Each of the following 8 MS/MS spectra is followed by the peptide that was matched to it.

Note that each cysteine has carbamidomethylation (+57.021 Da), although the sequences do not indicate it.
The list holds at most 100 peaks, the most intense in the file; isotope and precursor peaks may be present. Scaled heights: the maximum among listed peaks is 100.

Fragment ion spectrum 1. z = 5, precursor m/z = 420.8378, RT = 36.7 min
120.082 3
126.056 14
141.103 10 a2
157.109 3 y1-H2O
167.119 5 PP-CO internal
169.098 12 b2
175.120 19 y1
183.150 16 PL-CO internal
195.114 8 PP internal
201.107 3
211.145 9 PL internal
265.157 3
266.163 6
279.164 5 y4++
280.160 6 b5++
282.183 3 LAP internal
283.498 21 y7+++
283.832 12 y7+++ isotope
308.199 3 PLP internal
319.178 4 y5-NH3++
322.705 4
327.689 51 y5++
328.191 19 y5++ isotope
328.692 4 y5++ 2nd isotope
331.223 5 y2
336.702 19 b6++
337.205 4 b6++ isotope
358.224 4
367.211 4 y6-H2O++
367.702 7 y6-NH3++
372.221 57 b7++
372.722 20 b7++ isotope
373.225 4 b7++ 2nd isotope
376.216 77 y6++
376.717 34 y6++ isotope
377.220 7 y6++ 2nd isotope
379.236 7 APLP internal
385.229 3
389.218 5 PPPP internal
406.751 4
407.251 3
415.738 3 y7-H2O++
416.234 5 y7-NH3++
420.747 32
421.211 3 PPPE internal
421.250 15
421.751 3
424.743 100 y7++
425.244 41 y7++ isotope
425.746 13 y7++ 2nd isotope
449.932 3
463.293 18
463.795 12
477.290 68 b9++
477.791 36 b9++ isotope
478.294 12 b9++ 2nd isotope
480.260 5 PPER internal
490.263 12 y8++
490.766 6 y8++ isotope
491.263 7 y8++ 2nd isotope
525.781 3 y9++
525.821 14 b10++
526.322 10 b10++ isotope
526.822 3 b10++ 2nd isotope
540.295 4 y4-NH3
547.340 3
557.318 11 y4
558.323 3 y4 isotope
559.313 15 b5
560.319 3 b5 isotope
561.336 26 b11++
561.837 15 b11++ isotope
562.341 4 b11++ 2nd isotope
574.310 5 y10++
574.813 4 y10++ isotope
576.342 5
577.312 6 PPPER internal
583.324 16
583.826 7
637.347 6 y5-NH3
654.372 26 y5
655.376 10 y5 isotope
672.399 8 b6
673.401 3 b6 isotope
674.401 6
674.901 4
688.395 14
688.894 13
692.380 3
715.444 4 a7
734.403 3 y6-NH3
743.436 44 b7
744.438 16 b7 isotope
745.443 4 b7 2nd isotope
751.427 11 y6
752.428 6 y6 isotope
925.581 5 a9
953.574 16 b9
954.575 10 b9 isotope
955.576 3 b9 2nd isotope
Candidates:
1) APRPHLAPLPAMPPPPERR, very high
Elemental formula: C95H154N30O22S; Calculated mass: 2099.1575 Da; Protein match: Ataxin-2-like protein (LOC113495904, A0A7E5VQT9); Position in protein: 316-334; Residues whose order the peaks leave open: A1-P2, R3-H5, P8-L9, P16-E17

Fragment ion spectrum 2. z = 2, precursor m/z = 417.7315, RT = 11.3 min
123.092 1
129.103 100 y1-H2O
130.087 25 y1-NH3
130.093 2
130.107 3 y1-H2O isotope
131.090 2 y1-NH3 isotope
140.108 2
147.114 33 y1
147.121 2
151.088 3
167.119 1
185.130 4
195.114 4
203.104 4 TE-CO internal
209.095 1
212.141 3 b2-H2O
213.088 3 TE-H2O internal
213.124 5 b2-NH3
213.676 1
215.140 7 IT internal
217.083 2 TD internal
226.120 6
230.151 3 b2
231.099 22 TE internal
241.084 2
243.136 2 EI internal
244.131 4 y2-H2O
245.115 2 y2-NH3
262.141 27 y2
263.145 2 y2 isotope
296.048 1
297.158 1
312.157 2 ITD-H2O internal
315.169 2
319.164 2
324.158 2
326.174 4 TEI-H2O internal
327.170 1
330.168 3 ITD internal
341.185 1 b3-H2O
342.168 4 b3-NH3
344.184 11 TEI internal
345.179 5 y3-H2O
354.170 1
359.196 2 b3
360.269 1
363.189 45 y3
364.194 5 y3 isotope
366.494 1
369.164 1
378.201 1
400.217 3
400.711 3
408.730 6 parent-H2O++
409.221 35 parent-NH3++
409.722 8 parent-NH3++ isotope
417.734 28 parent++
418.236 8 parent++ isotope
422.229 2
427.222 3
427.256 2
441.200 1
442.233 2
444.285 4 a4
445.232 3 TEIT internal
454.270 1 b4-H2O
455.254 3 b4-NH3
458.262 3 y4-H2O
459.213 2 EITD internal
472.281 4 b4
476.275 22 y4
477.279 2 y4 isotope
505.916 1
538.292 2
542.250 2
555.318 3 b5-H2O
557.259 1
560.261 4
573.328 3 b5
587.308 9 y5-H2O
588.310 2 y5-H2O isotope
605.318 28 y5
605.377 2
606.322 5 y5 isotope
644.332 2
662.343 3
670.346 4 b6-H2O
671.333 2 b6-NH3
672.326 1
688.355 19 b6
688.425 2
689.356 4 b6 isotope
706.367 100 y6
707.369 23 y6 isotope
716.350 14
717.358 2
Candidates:
1) KTEITDK, very high
Elemental formula: C35H63N9O14; Calculated mass: 833.4494 Da; Protein match: RuvB-like helicase (LOC113495045, A0A7E5VM91); Position in protein: 268-274; Residues whose order the peaks leave open: none

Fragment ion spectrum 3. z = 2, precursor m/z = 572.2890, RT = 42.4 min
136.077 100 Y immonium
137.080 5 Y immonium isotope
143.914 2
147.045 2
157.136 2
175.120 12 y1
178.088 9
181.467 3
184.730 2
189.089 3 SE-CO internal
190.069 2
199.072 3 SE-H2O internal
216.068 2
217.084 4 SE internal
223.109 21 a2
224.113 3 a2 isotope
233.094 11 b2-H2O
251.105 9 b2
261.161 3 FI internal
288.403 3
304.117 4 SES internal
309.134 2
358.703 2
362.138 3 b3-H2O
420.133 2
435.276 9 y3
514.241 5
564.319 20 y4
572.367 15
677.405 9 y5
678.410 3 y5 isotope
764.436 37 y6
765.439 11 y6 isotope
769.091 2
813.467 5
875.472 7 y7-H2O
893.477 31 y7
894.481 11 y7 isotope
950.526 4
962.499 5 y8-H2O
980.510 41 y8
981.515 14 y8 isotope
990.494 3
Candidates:
1) YSESIEFIR, very high
Elemental formula: C52H78N12O17; Calculated mass: 1142.5608 Da; Protein match: Conserved oligomeric Golgi complex subunit 2 (LOC113498660, A0A7E5W2Q7); Position in protein: 334-342; Residues whose order the peaks leave open: F7-I8

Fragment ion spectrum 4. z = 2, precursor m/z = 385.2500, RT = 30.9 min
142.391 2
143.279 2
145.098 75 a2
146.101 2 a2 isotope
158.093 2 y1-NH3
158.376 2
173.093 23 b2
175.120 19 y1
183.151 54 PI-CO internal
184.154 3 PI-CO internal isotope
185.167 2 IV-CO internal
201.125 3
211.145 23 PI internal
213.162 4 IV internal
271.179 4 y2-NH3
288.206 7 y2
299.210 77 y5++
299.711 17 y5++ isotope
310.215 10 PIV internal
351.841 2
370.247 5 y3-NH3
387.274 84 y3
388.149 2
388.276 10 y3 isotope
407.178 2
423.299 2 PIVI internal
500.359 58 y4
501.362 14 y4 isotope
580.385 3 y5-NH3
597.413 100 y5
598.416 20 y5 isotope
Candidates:
1) TAPIVIR, very high
Elemental formula: C35H64N10O9; Calculated mass: 768.4858 Da; Protein match: Replication protein A 32 kDa subunit-like (LOC113498958, A0A7E5W334); Position in protein: 38-44; Residues whose order the peaks leave open: T1-A2

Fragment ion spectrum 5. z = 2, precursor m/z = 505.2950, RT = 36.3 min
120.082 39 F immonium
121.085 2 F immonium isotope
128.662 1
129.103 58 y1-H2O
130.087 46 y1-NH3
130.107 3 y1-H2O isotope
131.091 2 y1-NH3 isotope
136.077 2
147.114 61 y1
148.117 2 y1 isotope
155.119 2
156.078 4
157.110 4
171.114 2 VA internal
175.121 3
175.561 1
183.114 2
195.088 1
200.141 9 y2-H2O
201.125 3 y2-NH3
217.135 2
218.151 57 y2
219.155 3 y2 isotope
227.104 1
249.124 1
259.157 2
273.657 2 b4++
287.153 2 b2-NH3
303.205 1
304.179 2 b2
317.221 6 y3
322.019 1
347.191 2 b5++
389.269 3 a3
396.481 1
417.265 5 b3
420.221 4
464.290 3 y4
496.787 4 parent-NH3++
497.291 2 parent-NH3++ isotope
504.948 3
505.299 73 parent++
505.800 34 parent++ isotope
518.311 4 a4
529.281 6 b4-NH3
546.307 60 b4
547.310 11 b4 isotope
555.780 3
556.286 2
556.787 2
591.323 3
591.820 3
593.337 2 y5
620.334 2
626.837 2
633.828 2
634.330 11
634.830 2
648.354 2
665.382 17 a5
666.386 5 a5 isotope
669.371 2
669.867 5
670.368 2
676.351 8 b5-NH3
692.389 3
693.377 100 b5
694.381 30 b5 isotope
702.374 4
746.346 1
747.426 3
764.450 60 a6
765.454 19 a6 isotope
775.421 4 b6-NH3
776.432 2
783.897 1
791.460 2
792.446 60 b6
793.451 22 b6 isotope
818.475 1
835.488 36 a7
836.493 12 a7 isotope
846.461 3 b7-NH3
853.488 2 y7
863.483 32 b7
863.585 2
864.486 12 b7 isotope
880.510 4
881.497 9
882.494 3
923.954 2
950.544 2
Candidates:
1) RFIEFVAK, very high
Elemental formula: C49H76N12O11; Calculated mass: 1008.5757 Da; Protein match: Phosphatidylinositol 5-phosphate 4-kinase type-2 alpha isoform X1 (LOC113493839, A0A7E5VHE1); Position in protein: 463-470; Residues whose order the peaks leave open: none

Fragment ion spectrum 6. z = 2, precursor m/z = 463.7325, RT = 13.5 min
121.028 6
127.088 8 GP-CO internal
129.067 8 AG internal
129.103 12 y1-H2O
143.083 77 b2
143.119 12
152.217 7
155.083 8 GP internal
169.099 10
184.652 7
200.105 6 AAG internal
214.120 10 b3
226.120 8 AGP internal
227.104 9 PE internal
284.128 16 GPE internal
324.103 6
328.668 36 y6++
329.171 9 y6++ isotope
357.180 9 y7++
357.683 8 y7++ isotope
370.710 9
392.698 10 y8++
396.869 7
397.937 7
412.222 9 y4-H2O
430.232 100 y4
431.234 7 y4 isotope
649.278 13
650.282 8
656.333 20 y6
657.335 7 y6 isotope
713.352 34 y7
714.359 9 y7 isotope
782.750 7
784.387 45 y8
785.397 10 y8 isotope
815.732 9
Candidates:
1) AAAGPEPGEK, high
Elemental formula: C39H63N11O15; Calculated mass: 925.4505 Da; Protein match: Splicing factor, arginine/serine-rich 15 isoform X1 (LOC113505932, A0A7E5WVQ1); Position in protein: 906-915; Residues whose order the peaks leave open: P5-E6, P7-K10

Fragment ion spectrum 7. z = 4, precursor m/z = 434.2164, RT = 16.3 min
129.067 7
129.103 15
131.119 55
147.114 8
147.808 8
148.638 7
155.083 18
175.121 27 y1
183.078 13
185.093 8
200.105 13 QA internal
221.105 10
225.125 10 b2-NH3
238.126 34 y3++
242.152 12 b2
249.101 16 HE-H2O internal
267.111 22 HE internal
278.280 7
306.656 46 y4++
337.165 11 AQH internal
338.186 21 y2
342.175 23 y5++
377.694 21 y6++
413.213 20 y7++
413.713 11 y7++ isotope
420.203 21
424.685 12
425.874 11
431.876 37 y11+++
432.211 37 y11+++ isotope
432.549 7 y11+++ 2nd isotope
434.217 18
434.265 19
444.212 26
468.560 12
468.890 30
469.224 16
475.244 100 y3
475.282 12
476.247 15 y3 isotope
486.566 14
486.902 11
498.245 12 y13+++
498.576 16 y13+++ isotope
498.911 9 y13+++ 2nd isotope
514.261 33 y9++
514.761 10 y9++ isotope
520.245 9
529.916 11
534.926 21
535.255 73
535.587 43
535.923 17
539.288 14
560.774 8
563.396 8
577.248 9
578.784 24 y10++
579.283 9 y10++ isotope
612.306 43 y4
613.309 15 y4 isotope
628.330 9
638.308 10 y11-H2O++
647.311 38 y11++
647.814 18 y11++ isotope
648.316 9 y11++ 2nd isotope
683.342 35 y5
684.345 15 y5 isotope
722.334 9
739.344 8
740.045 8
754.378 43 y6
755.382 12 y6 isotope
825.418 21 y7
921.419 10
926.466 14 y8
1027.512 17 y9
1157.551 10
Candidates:
1) LQAQHETTAAAHHYR, very high
Elemental formula: C74H112N26O23; Calculated mass: 1732.8394 Da; Protein match: E3 ubiquitin-protein ligase (LOC113498820, A0A7E5W2M6); Position in protein: 1314-1328; Residues whose order the peaks leave open: L1-Q2, A3-Q4

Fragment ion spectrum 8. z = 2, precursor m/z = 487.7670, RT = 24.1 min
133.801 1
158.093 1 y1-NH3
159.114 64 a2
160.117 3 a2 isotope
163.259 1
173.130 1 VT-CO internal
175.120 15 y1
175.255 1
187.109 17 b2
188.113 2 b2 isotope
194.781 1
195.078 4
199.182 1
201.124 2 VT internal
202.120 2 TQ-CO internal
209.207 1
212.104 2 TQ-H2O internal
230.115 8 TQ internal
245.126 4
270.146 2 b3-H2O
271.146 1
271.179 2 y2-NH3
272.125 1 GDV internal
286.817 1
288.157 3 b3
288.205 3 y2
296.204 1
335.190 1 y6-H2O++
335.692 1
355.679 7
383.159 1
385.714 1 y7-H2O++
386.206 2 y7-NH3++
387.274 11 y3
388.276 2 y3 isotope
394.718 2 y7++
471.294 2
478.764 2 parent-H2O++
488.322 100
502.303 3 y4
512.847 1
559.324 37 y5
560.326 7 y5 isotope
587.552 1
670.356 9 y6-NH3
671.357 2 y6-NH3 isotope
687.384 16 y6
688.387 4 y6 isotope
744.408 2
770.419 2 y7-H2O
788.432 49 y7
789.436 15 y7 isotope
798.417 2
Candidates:
1) SVTQGDVIR, very high
Elemental formula: C40H71N13O15; Calculated mass: 973.5193 Da; Protein match: Rho-associated protein kinase let-502 (LOC113493196, A0A7E5VF05); Position in protein: 1166-1174; Residues whose order the peaks leave open: S1-V2

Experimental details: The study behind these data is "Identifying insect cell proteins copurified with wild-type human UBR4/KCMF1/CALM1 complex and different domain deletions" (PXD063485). The sample derives from Trichoplusia ni. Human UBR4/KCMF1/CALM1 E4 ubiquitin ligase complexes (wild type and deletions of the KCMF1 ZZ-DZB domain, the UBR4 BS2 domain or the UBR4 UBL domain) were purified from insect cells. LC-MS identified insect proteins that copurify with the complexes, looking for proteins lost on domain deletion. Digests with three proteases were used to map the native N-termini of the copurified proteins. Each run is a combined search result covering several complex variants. Sample conditions: strain: High Five cells; material: purified recombinant human UBR4/KCMF1/CALM1 complex with copurified insect proteins; extract: HisTrap affinity and size-exclusion purification. Proteins were digested with trypsin. The spectra come from Orbitrap Exploris 480, and fragmentation was by HCD.